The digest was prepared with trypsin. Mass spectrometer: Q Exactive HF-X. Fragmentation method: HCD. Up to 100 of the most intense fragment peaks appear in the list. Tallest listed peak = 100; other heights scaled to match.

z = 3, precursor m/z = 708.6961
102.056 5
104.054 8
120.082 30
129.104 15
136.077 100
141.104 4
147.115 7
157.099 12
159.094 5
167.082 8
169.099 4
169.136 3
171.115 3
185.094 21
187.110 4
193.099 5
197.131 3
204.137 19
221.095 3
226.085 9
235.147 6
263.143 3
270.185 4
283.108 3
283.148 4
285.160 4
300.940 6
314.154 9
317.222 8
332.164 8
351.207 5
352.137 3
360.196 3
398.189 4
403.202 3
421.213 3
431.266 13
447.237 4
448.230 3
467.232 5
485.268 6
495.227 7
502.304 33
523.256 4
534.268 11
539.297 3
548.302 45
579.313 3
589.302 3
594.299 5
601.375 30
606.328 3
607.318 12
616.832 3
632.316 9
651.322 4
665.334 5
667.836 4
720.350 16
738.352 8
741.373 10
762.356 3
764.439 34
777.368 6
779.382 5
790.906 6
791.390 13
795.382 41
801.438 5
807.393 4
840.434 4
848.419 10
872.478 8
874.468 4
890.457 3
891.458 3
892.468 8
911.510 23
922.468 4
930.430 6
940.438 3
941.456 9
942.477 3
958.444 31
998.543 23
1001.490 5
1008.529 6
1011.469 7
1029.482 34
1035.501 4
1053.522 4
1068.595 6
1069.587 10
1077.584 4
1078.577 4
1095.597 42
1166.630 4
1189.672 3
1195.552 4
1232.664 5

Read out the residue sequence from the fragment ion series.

The precursor appears at m/z 708.6961 with charge 3+; its neutral mass is 2123.066 Da.

y series, read from the C-terminus, beginning at water plus a proton (19.018):
y1 147.115: +128.097 = K
y2 204.137: +57.022 = G
y3 317.222: +113.085 = L/I
y4 431.266: +114.044 = N
y5 502.304: +71.038 = A
y6 601.375: +99.071 = V
y7 764.439: +163.064 = Y
y8 911.510: +147.071 = F
y9 998.543: +87.033 = S
y10 1095.597: +97.054 = P
y11 1166.630: +71.033 = A
Whole peptide (MH+) minus the last y ion: 957.44 = a gap, left open

The b ions, taken from the N-terminus, build up from a proton (1.007):
b? 421.213: +420.206 = a gap, left open
b? 607.318: +186.105 = a gap that could be S + V
b? 738.352: +131.034 = M
b? 795.382: +57.030 = G
b? 958.444: +163.062 = Y
b? 1029.482: +71.038 = A

Result: [420.206 Da][186.105 Da]MGYAPSFYVANLGK, incomplete where a mass is shown. Read L as L or I.

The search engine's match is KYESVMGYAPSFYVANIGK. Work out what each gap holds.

420.206 = KYE (calculated 420.201)
186.105 = SV (calculated 186.100)
Total: 2123.040 Da calculated, 2123.066 Da from the precursor.

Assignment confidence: high
Labelled peaks: 136.077 Imm-Y | 548.302 y(10)++ | 1095.597 y(10)+ | 795.382 b(7)+ | 1029.482 b(9)+ | 764.439 y(7)+ | 502.304 y(5)+ | 958.444 b(8)+ | 120.082 Imm-F | 601.375 y(6)+ | 998.543 y(9)+ | 911.510 y(8)+ | 185.094 internal PS | 204.137 y(2)+ | 720.350 b(6)-H2O+ | 129.104 y(1)-H2O+ | 431.266 y(4)+ | 157.099 internal PS-CO | 607.318 b(5)+ | 317.222 y(3)+ | 167.082 internal PS-H2O | 738.352 b(6)+ | 332.164 internal YAP | 104.054 Imm-M | 495.227 internal PSFY | 147.115 y(1)+ | 1011.469 b(9)-H2O+ | 235.147 internal YV-CO | 777.368 b(7)-H2O+ | 193.099 internal GY-CO | 594.299 internal PSFYV | 102.056 Imm-E | 665.334 internal PSFYVA | 1001.490 a(9)+ | 285.160 internal VAN | 1078.577 y(10)-NH3+ | 1166.630 y(11)+ | 187.110 y(2)-NH3+ | 1077.584 y(10)-H2O+ | 1195.552 b(11)-H2O+ | 141.104 internal AP-CO | 169.099 internal AP | 263.143 internal YV | 421.213 b(3)+ | 171.115 internal VA | 352.137 internal MGY | 940.438 b(8)-H2O+ | 762.356 b(13)++ | 403.202 b(3)-H2O+ | 589.302 b(5)-H2O+ | 221.095 internal GY | 539.297 y(10)-H2O++